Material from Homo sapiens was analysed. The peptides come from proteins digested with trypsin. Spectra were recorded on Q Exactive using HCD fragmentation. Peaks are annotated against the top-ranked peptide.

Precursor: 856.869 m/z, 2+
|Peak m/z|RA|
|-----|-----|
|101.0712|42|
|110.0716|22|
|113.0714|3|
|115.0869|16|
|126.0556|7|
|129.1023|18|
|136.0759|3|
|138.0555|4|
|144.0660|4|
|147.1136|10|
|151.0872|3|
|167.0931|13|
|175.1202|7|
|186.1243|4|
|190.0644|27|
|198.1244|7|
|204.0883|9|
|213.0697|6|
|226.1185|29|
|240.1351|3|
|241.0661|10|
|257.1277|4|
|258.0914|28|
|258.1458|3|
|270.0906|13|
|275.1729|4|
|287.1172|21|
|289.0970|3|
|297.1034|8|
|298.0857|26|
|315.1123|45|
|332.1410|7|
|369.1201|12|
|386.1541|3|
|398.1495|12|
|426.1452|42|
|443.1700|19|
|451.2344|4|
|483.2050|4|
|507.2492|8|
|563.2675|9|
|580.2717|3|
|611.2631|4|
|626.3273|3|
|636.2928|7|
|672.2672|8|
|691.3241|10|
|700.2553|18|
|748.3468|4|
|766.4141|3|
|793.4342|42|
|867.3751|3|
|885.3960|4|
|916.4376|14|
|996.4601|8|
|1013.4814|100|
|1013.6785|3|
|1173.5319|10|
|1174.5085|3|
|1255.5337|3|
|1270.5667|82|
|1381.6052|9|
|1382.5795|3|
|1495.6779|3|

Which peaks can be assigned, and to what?
1013.48 = y(8); 1270.57 = y(10); 315.11 = b(2); 426.15 = b(3)-17; 101.07 = imm Q; 226.12 = internal PQ; 258.09 = internal PC[Carbamidomethyl]; 190.06 = a(1); 287.12 = a(2); 443.17 = b(3); 129.10 = y(1)-18; 700.26 = b(5); 916.44 = y(7); 691.32 = y(5); 147.11 = y(1); 1173.53 = y(9); 1381.61 = y(11)-17; 563.27 = y(4); 672.27 = a(5); 507.25 = y(8)^2+; 996.46 = y(8)-17; 297.10 = b(2)-18; 198.12 = internal PQ-28; 451.23 = internal PPQQ; 275.17 = y(2); 483.21 = internal PQPC[Carbamidomethyl]; 611.26 = internal PPQQC[Carbamidomethyl]; 748.35 = y(12)^2+; 257.13 = internal QQ; 289.10 = internal QC[Carbamidomethyl]; 1495.68 = y(12); 386.15 = internal QPC[Carbamidomethyl]; 258.15 = y(2)-17

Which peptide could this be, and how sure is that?
[Carbamidomethyl]-C[Carbamidomethyl]PQPC[Carbamidomethyl]PPQQC[Carbamidomethyl]QQK
Certainty: 0.90

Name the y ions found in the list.
y1, y2, y4, y5, y7, y8, y9, y10 and y12.

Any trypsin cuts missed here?
Missed cleavages: none.